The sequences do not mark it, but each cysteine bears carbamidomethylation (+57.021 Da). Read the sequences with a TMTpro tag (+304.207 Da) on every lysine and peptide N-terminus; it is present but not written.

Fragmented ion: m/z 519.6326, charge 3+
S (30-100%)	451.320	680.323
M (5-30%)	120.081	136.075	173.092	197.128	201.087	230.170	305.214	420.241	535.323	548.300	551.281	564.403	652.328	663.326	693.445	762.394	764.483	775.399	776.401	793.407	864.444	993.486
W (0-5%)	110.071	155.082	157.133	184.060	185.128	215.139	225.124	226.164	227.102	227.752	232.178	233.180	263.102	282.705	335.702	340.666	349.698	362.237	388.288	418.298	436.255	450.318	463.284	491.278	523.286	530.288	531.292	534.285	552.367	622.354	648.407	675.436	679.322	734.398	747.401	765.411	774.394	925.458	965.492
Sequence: DMEIAELK (prob. 99%)
Mods: only the fixed ones | Molecular formula: C56[13C]14H119N11[15N]4O21S | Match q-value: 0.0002 | Protein's organism: Homo sapiens
Annotation:
157.13 IA-CO internal
173.09 AE-CO internal
185.13 IA internal
201.09 AE internal
226.16 y1 2+
282.71 y2 2+
305.21 tag ion
420.24 b1
451.32 y1
523.29 a2
551.28 b2
564.40 y2
652.33 a3
675.44 y3-H2O
680.32 b3
693.45 y3
764.48 y4
765.41 a4
775.40 b4-H2O
793.41 b4
864.44 b5
965.49 a6
993.49 b6

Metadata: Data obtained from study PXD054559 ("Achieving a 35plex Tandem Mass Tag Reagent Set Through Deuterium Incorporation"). The sample was obtained from Homo sapiens. Sample conditions: material: cells. Cleaved with trypsin. Precursors were fragmented using HCD.